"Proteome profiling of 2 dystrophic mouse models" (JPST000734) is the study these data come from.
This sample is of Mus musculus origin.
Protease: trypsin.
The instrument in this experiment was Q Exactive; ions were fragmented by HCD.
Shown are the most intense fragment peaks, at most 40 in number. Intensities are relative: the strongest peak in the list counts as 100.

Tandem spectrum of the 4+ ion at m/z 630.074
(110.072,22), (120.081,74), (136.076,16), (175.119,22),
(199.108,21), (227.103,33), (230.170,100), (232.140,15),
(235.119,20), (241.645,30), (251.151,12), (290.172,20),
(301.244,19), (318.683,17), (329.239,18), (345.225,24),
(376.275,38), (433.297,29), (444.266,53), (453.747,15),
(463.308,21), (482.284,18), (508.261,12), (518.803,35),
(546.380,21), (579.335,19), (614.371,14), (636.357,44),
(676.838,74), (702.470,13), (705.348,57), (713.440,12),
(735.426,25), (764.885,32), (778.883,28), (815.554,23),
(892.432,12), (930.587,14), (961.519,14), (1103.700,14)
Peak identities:
Imm-H: 110.072
Imm-F: 120.081
Imm-Y: 136.076
y1: 175.119
int. PE-CO: 199.108
int. PE: 227.103
tag ion: 230.170
y2: 232.140
int. PH: 235.119
y4^2: 241.645
int. HI: 251.151
y5^2: 290.172
y6^2: 318.683
y3: 345.225
b5^2: 453.747
y4: 482.284
b2: 508.261
y5: 579.335
y6: 636.357
b8^2: 676.838
b9^2: 705.348
y7: 735.426
b10^2: 778.883
y9: 961.519
Suggested sequence: [+229.1629]-YDRLEIW[+31.9898]DGFPEVGPHIGR (fairly confident, 85%)
Calculated mass: 2516.2651 Da; Protein: Neuropilin-1 (Nrp1, P97333); Position in protein: 208-226; Organism: Mus musculus; Neutral mass: 2516.267 Da; Residues whose order the peaks leave open: Y1-D2, R3-E5, I6-D8, P11-E12